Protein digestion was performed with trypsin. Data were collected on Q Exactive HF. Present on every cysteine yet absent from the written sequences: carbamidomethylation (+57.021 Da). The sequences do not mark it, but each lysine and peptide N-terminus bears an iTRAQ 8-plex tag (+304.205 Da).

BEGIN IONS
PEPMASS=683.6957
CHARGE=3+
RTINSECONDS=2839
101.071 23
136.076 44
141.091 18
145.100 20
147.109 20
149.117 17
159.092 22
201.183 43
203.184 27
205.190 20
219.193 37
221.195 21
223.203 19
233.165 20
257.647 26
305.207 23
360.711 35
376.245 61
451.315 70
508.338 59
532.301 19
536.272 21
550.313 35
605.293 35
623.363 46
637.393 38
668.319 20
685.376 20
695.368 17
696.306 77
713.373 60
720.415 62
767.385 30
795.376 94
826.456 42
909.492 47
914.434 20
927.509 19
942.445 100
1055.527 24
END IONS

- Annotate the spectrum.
  - y1 +K, 451.32
- y2 +G, 508.34
- b1 +A, 376.25
- b2 +C, 536.27
- b3 +C, 696.31
- b4 +V, 795.38
- b5 +F, 942.45
- b6 +I, 1055.53
- a3, 668.32
- a4, 767.39
- Q immonium, 101.07

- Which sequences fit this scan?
  ACCVFIFQPNGK [99%]

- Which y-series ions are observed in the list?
  y1 and y2.